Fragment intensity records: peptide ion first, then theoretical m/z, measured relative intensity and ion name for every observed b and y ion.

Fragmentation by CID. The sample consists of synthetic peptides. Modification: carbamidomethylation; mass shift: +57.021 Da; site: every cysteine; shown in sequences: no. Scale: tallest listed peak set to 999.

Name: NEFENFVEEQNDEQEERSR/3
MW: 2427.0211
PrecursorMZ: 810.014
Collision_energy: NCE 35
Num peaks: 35
244.09 47 b2
262.15 23 y2
274.15 8 y4++
391.16 132 b3
402.70 18 y6++
418.25 17 y3
467.22 32 y7++
520.20 102 b4
524.74 26 y8++
547.29 51 y4
581.76 52 y9++
634.25 44 b5
645.79 138 y10++
676.34 91 y5
710.31 196 y11++
774.83 821 y12++
804.40 1 y6
824.36 723 y13++
880.38 44 b7
897.90 483 y14++
933.44 37 y7
954.92 746 y15++
1009.43 50 b8
1019.44 999 y16++
1048.47 37 y8
1083.95 27 b17++
1127.46 48 b18++
1138.47 21 b9
1157.50 49 y18++
1266.53 27 b10
1290.57 19 y10
1380.57 1 b11
1495.60 5 b12
1752.70 1 b14
1881.74 5 b15

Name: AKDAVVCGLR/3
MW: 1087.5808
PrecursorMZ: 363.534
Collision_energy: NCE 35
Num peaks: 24
158.09 3 b3++
173.12 17 y3++
175.12 38 y1
200.14 28 b2
243.14 146 b5++
253.13 560 y4++
288.20 39 y2
292.67 711 b6++
302.67 806 y5++
315.17 28 b3
345.22 656 y3
352.20 75 y6++
372.69 275 b7++
386.20 39 b4
401.20 33 b8++
445.23 78 y8++
485.27 674 b5
505.26 999 y4
509.28 44 y9++
584.34 231 b6
604.32 185 y5
703.39 1 y6
744.37 3 b7
801.39 2 b8

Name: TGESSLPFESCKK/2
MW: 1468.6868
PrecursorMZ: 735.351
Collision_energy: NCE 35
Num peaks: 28
275.21 6 y2
288.12 21 b3
375.15 20 b4
435.24 22 y3
448.22 33 y7++
462.18 14 b5
504.76 19 y8++
522.27 104 y4
548.28 13 y9++
575.27 38 b6
591.79 122 y10++
651.31 38 y5
656.32 45 y11++
662.30 7 b12++
672.32 5 b7
684.83 43 y12++
798.38 33 y6
819.39 3 b8
895.43 999 y7
948.43 12 b9
1008.52 100 y8
1035.46 3 b10
1095.55 68 y9
1182.58 56 y10
1195.49 4 b11
1311.62 3 y11
1323.59 13 b12
1368.65 1 y12

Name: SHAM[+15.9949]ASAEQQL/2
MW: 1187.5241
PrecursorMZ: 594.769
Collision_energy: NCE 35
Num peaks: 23
225.10 8 b2
260.16 140 y2
296.14 23 b3
301.12 4 b6++
336.64 14 b7++
388.22 62 y3
401.16 81 b8++
443.17 83 b4
465.19 289 b9++
514.21 103 b5
517.26 152 y4
529.22 999 b10++
551.25 2 y10++
588.30 23 y5
601.24 59 b6
672.28 223 b7
675.33 54 y6
746.37 72 y7
801.32 323 b8
893.40 9 y8
929.38 478 b9
964.44 23 y9
1057.44 15 b10

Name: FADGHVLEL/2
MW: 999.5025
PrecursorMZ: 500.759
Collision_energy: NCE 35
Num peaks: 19
219.11 181 b2
261.14 149 y2
314.15 20 b6++
334.14 50 b3
334.19 50 y6++
374.23 41 y3
391.16 36 b4
391.71 36 y7++
427.22 115 y8++
435.21 999 b8++
473.30 159 y4
528.22 45 b5
610.36 15 y5
627.29 108 b6
667.38 43 y6
740.37 663 b7
782.40 444 y7
853.44 78 y8
869.42 868 b8